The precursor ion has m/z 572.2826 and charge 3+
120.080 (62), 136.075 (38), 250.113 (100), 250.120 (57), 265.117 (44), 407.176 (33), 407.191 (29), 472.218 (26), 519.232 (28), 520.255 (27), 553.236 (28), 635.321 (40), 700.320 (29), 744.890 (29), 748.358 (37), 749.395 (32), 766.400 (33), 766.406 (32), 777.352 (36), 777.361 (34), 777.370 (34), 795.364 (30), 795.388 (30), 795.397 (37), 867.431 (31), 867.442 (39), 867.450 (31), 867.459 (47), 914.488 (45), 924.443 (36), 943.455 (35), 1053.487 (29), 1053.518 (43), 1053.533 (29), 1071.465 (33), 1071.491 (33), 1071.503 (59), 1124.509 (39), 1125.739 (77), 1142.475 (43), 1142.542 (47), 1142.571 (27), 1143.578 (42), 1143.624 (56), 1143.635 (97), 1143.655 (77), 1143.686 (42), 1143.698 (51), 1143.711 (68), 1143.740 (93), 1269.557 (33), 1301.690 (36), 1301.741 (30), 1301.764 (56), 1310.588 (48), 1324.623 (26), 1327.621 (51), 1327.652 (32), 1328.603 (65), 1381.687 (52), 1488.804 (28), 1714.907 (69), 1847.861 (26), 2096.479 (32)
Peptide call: EFGRFASFEAQGALAN (highly likely, 90%)
Modifications: none
Elemental formula: C77H111N21O24
Calculated monoisotopic mass: 1713.8111 Da
Precursor error: +8.7 ppm
Share of listed intensity explained: 19%
Bonds covered: 5 of 15
Protein: HLA class II histocompatibility antigen, DR alpha chain (HLA-DRA, P01903)
Residues: 72-87
Protein's organism: Homo sapiens
Measured neutral mass: 1713.826 Da
Order not fixed by the main ion series: E1-G3, R4-S7, F8-E9, Q11-G12, A13-N16
Peak annotations: 1328.603 [b12+i] | 120.080 [Imm-F] | 1381.687 [y13] | 1327.621 [b12] | 1310.588 [b12-NH3] | 1142.542 [b10] | 1124.509 [b10-H2O] | 924.443 [b8-H2O] | 777.370 [b7-H2O] | 1071.491 [b9] | 795.388 [b7] | 1053.487 [b9-H2O]

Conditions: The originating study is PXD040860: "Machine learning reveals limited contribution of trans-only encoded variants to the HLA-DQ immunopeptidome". Taxon: Homo sapiens. Take into account that no protease digestion was applied to these peptides. Mass spectrometer used: TripleTOF 5600.